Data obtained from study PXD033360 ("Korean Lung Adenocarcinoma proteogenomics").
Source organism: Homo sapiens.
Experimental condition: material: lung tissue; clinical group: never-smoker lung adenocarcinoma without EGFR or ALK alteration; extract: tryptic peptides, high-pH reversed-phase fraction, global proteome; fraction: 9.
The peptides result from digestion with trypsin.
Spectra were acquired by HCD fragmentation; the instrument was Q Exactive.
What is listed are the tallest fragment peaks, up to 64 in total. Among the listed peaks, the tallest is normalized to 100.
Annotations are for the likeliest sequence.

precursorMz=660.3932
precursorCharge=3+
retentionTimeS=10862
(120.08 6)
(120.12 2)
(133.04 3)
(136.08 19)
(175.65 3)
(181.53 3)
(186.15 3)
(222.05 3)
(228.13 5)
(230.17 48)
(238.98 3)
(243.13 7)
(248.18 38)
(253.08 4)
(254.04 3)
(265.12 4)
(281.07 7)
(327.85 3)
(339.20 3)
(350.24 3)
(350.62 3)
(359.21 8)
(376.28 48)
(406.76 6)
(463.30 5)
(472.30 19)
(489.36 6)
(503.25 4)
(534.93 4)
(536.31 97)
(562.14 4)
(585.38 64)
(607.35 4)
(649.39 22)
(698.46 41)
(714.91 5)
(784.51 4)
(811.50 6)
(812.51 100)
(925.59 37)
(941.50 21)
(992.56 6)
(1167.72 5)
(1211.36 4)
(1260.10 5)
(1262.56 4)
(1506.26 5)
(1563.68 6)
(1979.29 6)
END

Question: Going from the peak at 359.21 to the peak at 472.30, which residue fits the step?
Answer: Gap of 113.09 observed, consistent with residue mass 113.08 for leucine or isoleucine (L/I).

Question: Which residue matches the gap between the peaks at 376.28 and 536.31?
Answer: Observed 160.03, residue mass 160.03, matched to cysteine (C) with carbamidomethylation.

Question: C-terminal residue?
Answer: Lysine, symbol K.

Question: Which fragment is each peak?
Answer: y1 at 376.28 | y2 at 536.31 | y3 at 649.39 | y5 at 941.50 | b1 at 359.21 | b2 at 472.30 | b3 at 585.38 | b4 at 698.46 | b5 at 812.51 | b6 at 925.59 | b8 at 1167.72 | a5 at 784.51 | internal-LN at 228.13 | internal-IE at 243.13 | immonium C(cam) at 133.04 | immonium Y at 136.08 | cleaved tag at 230.17

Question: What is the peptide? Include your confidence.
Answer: [TMT6plex]-ELLLNLIEYLC[Carbamidomethyl]K[TMT6plex]
Probability: 99%